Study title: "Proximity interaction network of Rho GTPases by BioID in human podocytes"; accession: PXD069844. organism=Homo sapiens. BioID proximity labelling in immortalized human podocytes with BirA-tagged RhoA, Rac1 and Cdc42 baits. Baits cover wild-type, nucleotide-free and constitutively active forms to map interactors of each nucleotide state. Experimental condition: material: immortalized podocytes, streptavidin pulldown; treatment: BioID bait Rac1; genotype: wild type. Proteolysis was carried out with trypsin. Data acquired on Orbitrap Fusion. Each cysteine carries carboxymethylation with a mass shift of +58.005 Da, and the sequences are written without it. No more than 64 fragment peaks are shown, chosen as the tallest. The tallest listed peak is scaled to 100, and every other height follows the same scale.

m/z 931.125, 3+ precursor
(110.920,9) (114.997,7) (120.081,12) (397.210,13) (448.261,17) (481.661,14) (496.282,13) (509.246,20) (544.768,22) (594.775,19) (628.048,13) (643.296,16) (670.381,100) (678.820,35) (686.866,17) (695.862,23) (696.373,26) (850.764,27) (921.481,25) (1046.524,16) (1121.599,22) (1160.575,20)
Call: [Acetyl]-AEPPSPVHCVAAAAPTATVSEKEPFGK - 0.60
Measured neutral mass: 2790.353 Da
Peak assignments:
y4: 448.26
y8: 921.48
y10 +TV: 1121.60
y13 2+ +PTA: 695.86
b11 2+: 594.78
y13-H2O 2+: 686.87
imm(F): 120.08